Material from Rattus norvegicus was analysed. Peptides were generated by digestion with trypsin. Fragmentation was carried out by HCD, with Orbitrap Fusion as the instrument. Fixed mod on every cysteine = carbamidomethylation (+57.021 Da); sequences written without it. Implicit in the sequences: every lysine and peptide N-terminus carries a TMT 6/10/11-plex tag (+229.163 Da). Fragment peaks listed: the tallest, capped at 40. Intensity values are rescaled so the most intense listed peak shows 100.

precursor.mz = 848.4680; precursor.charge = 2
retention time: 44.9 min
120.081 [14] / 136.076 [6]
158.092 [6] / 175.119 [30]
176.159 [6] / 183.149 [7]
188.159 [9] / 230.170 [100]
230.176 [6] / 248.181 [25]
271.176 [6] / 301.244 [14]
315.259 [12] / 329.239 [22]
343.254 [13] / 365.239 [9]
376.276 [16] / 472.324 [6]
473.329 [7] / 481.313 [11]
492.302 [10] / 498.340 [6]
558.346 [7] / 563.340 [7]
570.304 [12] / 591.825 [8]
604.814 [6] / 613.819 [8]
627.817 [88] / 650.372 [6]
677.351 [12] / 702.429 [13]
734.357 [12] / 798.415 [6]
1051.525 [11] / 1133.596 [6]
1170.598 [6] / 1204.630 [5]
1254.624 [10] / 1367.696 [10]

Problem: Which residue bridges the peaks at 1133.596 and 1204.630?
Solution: The interval measures 71.034 and matches alanine (A), residue mass 71.037.

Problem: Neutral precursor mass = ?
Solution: The neutral mass is 1694.921 Da, from (m/z − 1.00728) × 2.

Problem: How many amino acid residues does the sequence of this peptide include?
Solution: The peptide has 14 residues.

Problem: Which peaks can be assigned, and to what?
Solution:
175.119	y1 +R
498.340	y4 +PLL
702.429	y6 +GF
1133.596	y11
1204.630	y12 +A
1367.696	y13 +Y
329.239	b1 +V
492.302	b2 +Y
563.340	b3 +A
650.372	b4 +S
1051.525	b9
158.092	y1-NH3
271.176	y2-NH3
481.313	y4-NH3
301.244	a1
120.081	immonium F
136.076	immonium Y
230.170	cleaved tag

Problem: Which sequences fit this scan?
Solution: VYASGGTEGFPLLR
Certainty: 99%
Runners-up: none found

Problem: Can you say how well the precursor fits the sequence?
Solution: The deviation from the calculated m/z of 848.4670 is +1.2 ppm.